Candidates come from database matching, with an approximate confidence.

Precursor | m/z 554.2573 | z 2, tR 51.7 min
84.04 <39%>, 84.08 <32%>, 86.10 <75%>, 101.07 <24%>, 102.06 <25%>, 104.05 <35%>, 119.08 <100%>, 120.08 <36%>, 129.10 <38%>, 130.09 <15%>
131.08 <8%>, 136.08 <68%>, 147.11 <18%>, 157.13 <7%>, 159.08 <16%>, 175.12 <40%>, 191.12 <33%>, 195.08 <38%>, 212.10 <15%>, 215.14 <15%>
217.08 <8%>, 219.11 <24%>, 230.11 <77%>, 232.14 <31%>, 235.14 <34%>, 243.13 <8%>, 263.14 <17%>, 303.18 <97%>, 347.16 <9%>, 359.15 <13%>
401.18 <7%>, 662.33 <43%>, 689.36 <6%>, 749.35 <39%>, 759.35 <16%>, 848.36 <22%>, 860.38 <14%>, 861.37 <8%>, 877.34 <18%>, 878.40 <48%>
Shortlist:
1. TQESPFDQR (confident)
PTMs: none | Chemical formula: C46H70N14O18 | Calculated monoisotopic mass: 1106.4993 Da | Precursor mass error: +0.7 ppm | Explained intensity: 43% | Cleavages seen: 5 of 8 | Protein match: AIG1-type G domain-containing protein (LOC100777600, K7KQN4) | Precursor neutral mass: 1106.500 Da | Order taken from the database: T1-Q2, P5-D7
Fragment matches: 84.04 -> imm E-H2O, 101.07 -> imm Q, 102.06 -> imm E, 120.08 -> imm F, 175.12 -> y1+, 212.10 -> b2-H2O+, 230.11 -> b2+, 303.18 -> y2+, 359.15 -> b3+, 401.18 -> y3-NH3+, 662.33 -> y5+, 749.35 -> y6+, 860.38 -> y7-H2O+, 861.37 -> y7-NH3+, 878.40 -> y7+

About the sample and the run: Sample source (organism): Glycine max. Sample details: material: leaf; setting: growth chamber, vermiculite; time: 28 days after planting. For digestion, trypsin was used. For these measurements the instrument was Q Exactive HF.